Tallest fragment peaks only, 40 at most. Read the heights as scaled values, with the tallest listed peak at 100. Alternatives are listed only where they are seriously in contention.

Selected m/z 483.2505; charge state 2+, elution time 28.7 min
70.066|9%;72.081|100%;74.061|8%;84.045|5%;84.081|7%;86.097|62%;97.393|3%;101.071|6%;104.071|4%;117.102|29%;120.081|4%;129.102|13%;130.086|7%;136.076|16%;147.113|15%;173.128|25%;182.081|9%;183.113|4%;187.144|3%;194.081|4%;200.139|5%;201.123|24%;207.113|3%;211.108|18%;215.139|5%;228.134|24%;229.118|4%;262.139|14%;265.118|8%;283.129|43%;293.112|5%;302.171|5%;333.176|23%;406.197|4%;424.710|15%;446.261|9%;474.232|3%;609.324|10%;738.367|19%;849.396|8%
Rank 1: VQEYIADK
Chance of being right: 99%
Mods: none
Calculated monoisotopic mass: 964.4866 Da
Share of listed intensity explained: 68%
Bond coverage: 6 of 7
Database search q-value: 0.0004
Protein: phosphoenolpyruvate carboxykinase (GTP) (PLOB_00004380, A0ABN8QEI3)
Position in protein: 54-61
Taxon: Porites lobata
Neutral mass: 964.486 Da
Residues whose order the peaks leave open: V1-Q2
Peaks accounted for: 72.081 [imm V], 84.045 [imm E-18], 84.081 [imm K-17], 86.097 [imm L/I], 101.071 [imm Q], 129.102 [y1-18], 130.086 [y1-17], 136.076 [imm Y], 147.113 [y1], 200.139 [a2], 211.108 [b2-17], 228.134 [b2], 262.139 [y2], 265.118 [internal EY-28], 293.112 [internal EY], 333.176 [y3], 406.197 [internal EYI], 424.710 [y7-18(2+)], 446.261 [y4], 609.324 [y5], 738.367 [y6], 849.396 [y7-17]

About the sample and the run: Species: Porites lobata. Conditions of this sample: material: coral fragment; extract: host S9 post-mitochondrial protein fraction, tryptic digest. Protease for the digest: trypsin. Acquired on Q Exactive with HCD.